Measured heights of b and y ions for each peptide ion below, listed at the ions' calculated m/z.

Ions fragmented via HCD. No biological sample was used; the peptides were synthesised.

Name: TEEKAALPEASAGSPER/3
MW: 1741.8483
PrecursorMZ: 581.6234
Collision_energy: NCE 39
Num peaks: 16
175.119 54 y1
231.098 24 b2
360.140 7 b3
401.214 24 y3
420.727 5 b8++
488.246 21 y4
545.268 100 y5
559.272 13 b5
616.305 55 y6
630.309 24 b6
703.337 61 y7
743.393 34 b7
774.374 51 y8
903.417 23 y9
969.489 7 b9
1000.469 9 y10

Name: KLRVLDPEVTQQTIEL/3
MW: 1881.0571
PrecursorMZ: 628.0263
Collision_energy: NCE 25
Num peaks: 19
132.102 46 y1
261.145 43 y2
305.724 1 b5++
363.237 13 b6++
374.229 8 y3
476.285 4 b8++
525.819 14 b9++
576.343 9 b10++
610.440 2 b5
640.372 21 b11++
704.401 41 b12++
725.467 23 b6
754.925 100 b13++
811.467 95 b14++
875.989 69 b15++
877.488 10 y15++
951.562 2 b8
1050.631 4 b9
1279.737 2 b11

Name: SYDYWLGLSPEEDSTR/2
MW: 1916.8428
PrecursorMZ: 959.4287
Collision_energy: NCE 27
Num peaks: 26
175.119 1 y1
251.103 8 b2
276.167 1 y2
363.199 7 y3
366.130 29 b3
478.226 4 y4
529.193 12 b4
602.296 1 y11++
607.268 4 y5
695.336 2 y12++
715.272 16 b5
736.311 1 y6
776.868 1 y13++
828.356 10 b6
833.364 46 y7
834.381 8 y14++
885.378 6 b7
920.396 67 y8
998.462 5 b8
1033.480 16 y9
1085.494 3 b9
1090.501 100 y10
1203.585 45 y11
1389.664 15 y12
1552.728 1 y13
1667.755 2 y14

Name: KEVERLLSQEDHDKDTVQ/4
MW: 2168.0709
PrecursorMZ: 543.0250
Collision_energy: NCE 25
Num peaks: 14
147.076 56 y1
246.145 2 y2
421.704 7 y7++
479.217 9 y8++
488.920 4 b12+++
527.262 24 b13+++
606.833 8 b10++
608.302 6 b15+++
637.985 9 y16+++
641.985 22 b16+++
664.346 16 b11++
675.008 100 b17+++
680.999 27 y17+++
705.341 4 y6

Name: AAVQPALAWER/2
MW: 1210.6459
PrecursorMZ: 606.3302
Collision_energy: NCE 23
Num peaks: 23
143.081 3 b2
175.119 1 y1
242.150 19 b3
304.162 2 y2
370.208 23 b4
373.203 1 y6++
421.730 7 y7++
467.261 1 b5
485.759 10 y8++
490.241 5 y3
535.293 7 y9++
538.298 1 b6
561.278 8 y4
570.812 1 y10++
651.382 2 b7
674.362 2 y5
722.420 1 b8
745.399 3 y6
842.452 100 y7
908.499 1 b9
970.510 11 y8
1037.542 1 b10
1069.579 1 y9

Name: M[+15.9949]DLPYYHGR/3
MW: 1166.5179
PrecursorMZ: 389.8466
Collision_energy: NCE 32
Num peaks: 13
175.119 28 y1
185.103 26 y3++
232.140 51 y2
263.070 12 b2
266.635 9 y4++
348.167 13 y5++
369.199 82 y3
376.154 10 b3
396.693 66 y6++
453.235 1 y7++
532.263 100 y4
695.326 78 y5
792.379 24 y6

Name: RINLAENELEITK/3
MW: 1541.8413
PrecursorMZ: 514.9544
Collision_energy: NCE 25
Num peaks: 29
147.113 10 y1
248.160 13 y2
249.163 7 b4++
270.192 1 b2
284.682 17 b5++
302.189 2 y5++
349.203 4 b6++
361.245 10 y3
366.711 1 y6++
384.235 34 b3
406.225 3 b7++
423.732 7 y7++
470.746 14 b8++
488.253 1 y8++
490.287 27 y4
497.319 100 b4
527.288 2 b9++
568.357 59 b5
591.809 2 b10++
603.371 41 y5
697.399 31 b6
698.875 2 b12++
732.414 19 y6
811.442 12 b7
846.457 34 y7
940.485 11 b8
975.499 25 y8
1046.536 3 y9
1182.611 2 b10

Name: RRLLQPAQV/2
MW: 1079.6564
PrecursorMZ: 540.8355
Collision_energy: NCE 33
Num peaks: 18
118.086 5 y1
246.145 28 y2
270.192 4 b4++
313.210 7 b2
317.182 5 y3
334.222 34 b5++
382.748 22 b6++
414.235 50 y4
418.267 73 b7++
426.294 3 b3
482.296 100 b8++
539.378 11 b4
542.293 4 y5
667.436 26 b5
768.461 2 y7
835.526 14 b7
924.562 4 y8
963.585 2 b8

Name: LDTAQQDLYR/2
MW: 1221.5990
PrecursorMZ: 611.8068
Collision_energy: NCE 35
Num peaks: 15
175.119 97 y1
229.118 79 b2
330.166 29 b3
338.182 38 y2
401.203 5 b4
411.709 5 y6++
447.227 7 y7++
451.266 56 y3
566.293 65 y4
657.320 7 b6
694.352 87 y5
822.410 100 y6
893.448 66 y7
994.495 62 y8
1109.522 49 y9

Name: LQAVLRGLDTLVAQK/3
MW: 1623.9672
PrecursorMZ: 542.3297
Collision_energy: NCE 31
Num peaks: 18
147.113 10 y1
242.150 26 b2
275.171 4 y2
313.187 4 b3
346.208 10 y3
412.255 1 b4
445.277 5 y4
483.790 1 b9++
534.314 2 b10++
550.825 2 y10++
558.361 2 y5
607.367 9 y11++
656.901 14 y12++
659.409 4 y6
692.420 100 y13++
756.449 26 y14++
774.436 3 y7
944.541 1 y9

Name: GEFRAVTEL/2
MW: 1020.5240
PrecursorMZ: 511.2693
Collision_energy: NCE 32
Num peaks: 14
132.102 66 y1
187.071 15 b2
261.145 4 y2
330.677 1 b6++
362.192 6 y3
381.201 4 b7++
445.722 1 b8++
490.241 16 b4
561.278 25 b5
660.346 65 b6
688.399 6 y6
761.394 58 b7
835.467 25 y7
890.437 100 b8

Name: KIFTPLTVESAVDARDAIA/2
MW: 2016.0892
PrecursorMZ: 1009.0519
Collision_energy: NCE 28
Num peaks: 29
203.139 3 y2
242.186 17 b2
389.255 23 b3
490.302 62 b4
545.304 6 y5
616.341 100 y6
700.439 15 b6
731.368 20 y7
764.404 34 y15++
801.487 11 b7
814.928 11 y16++
814.954 11 b15++
830.437 15 y8
888.462 3 y17++
900.555 15 b8
901.474 14 y9
907.986 20 b17++
964.528 52 b18++
988.506 38 y10
1029.598 9 b9
1116.630 5 b10
1117.548 44 y11
1187.667 4 b11
1216.617 30 y12
1286.735 4 b12
1317.664 24 y13
1401.762 14 b13
1430.749 5 y14
1527.801 39 y15

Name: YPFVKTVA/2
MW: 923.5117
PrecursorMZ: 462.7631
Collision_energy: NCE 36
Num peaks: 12
189.123 26 y2
261.123 38 b2
290.171 13 y3
381.231 89 y7++
408.192 21 b3
418.266 100 y4
507.260 11 b4
517.334 71 y5
635.355 4 b5
664.403 58 y6
736.403 7 b6
761.456 12 y7